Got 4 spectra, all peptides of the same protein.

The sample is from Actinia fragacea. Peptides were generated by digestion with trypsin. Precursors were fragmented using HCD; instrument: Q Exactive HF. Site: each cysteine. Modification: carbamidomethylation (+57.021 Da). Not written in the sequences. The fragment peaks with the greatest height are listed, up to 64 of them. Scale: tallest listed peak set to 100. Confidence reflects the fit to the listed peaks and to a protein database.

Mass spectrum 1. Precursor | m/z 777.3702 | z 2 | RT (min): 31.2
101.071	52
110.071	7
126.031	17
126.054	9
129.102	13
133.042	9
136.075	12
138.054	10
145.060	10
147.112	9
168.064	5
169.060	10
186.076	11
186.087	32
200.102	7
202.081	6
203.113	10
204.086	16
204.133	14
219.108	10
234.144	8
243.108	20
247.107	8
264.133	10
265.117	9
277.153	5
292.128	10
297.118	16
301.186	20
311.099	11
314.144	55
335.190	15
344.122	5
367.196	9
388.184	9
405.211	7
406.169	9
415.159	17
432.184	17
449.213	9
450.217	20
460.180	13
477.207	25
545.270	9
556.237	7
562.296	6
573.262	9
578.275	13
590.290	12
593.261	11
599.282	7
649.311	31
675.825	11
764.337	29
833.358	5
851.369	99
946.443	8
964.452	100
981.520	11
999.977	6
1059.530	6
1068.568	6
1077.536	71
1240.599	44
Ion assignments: 964.452 [y9], 851.369 [y8], 1077.536 [y10], 314.144 [b3], 101.071 [imm(Q)], 1240.599 [y11], 186.087 [b2], 649.311 [y6], 764.337 [y7], 477.207 [b4], 243.108 [NQ internal], 450.217 [y4], 297.118 [b3-NH3], 335.190 [y3], 460.180 [b4-NH3], 578.275 [y5], 129.102 [y1-H2O], 136.075 [imm(Y)], 590.290 [b5], 675.825 [y12-H2O^2], 169.060 [b2-NH3], 292.128 [QY internal], 264.133 [QY-CO internal], 406.169 [NQY internal], 147.112 [y1], 449.213 [a4], 573.262 [b5-NH3], 234.144 [y2], 946.443 [y9-H2O], 405.211 [QYL internal], 200.102 [AQ internal], 1059.530 [y10-H2O], 562.296 [a5], 277.153 [YL internal], 833.358 [y8-H2O]
Assignment: ANQYLLSDAQDTSK
Est. probability: 0.99
Competing matches: nothing close

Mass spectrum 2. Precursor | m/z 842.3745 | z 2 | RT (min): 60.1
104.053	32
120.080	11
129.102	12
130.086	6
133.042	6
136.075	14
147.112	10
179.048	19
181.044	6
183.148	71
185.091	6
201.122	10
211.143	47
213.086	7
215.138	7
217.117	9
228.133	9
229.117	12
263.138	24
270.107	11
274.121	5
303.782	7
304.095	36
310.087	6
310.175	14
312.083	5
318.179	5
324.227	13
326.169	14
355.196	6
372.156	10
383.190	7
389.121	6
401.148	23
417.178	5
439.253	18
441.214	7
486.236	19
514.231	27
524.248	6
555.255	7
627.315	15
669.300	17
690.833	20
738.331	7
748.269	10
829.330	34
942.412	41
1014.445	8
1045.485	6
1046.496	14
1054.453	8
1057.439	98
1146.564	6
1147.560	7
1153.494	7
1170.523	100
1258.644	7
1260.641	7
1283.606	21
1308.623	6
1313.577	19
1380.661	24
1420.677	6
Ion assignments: 1170.523 [y9], 1057.439 [y8], 183.148 [PI-CO internal], 211.143 [PI internal], 942.412 [y7], 304.095 [b3], 829.330 [y6], 104.053 [imm(M)], 514.231 [b5], 1380.661 [y11], 401.148 [b4], 1283.606 [y10], 690.833 [y11^2], 486.236 [a5], 439.253 [DPII internal], 669.300 [y5], 627.315 [b6], 136.075 [imm(Y)], 326.169 [DPI internal], 310.175 [y2], 324.227 [PII internal], 229.117 [ID internal], 129.102 [y1-H2O], 270.107 [GDP internal], 147.112 [y1], 201.122 [ID-CO internal], 441.214 [y3], 1153.494 [y9-NH3], 213.086 [DP internal], 555.255 [y4], 383.190 [GDPI internal], 185.091 [DP-CO internal], 133.042 [imm(C(cam))], 130.086 [y1-NH3], 389.121 [CNN internal], 274.121 [LC internal]
Assignment: MGDPIIDLCNNMYK
Est. probability: 0.99
Competing matches: nothing close

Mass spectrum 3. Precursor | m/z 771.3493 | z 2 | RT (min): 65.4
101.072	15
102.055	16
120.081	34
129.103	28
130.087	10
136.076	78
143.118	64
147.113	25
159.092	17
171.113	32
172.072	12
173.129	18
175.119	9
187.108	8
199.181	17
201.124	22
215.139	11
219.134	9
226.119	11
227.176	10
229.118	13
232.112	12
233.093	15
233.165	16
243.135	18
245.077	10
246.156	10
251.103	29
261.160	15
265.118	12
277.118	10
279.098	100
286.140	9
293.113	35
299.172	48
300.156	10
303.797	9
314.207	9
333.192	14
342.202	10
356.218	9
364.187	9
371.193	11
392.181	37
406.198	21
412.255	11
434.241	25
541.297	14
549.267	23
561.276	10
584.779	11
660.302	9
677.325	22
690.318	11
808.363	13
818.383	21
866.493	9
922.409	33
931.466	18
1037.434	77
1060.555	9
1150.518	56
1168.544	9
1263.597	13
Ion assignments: 279.098 [b2], 136.076 [imm(Y)], 1037.434 [y8], 1150.518 [y9], 392.181 [b3], 922.409 [y7], 251.103 [a2], 129.103 [y1-H2O], 434.241 [y3], 147.113 [y1], 549.267 [y4], 677.325 [y5], 201.124 [DI-CO internal], 159.092 [imm(W)], 199.181 [IL-CO internal], 101.072 [imm(Q)], 333.192 [y2], 808.363 [y6], 1263.597 [y10], 229.118 [DI internal], 130.087 [y1-NH3], 342.202 [DIL internal], 227.176 [IL internal], 660.302 [y5-NH3], 364.187 [a3]
Assignment: YDILDNMQDTWK
Est. probability: 0.99
Competing matches: nothing close

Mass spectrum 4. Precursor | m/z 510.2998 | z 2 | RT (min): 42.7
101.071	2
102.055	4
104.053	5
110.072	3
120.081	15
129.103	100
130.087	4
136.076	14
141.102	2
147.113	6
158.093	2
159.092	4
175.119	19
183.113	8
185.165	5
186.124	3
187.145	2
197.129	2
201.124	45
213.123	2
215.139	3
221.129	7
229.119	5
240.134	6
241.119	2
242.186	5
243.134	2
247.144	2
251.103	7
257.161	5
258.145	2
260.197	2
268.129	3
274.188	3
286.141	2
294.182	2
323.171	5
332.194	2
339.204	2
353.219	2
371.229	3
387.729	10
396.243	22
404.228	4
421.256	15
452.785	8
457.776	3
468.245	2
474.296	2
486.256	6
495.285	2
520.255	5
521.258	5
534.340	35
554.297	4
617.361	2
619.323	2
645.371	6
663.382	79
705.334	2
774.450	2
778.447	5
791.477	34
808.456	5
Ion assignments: 663.382 [y5], 201.124 [a2], 534.340 [y4], 791.477 [y6], 396.243 [y6^2], 175.119 [y1], 421.256 [y3], 120.081 [imm(F)], 387.729 [y6-NH3^2], 452.785 [y7^2], 240.134 [KE-H2O internal], 645.371 [y5-H2O], 486.256 [b4], 242.186 [LK internal], 229.119 [b2], 257.161 [y2-NH3], 102.055 [imm(E)], 404.228 [y3-NH3], 215.139 [EI-CO internal], 371.229 [LKE internal], 274.188 [y2], 247.144 [FV internal], 258.145 [KE internal], 158.093 [y1-NH3], 468.245 [b4-H2O], 332.194 [y5^2], 243.134 [EI internal], 774.450 [y6-NH3], 339.204 [b3-H2O], 353.219 [LKE-H2O internal]
Assignment: DLKEIFVR
Est. probability: 0.99
Competing matches: nothing close

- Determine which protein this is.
  beta-N-acetylhexosaminidase (LOC116300351, A0A6P8IF06, Actinia tenebrosa).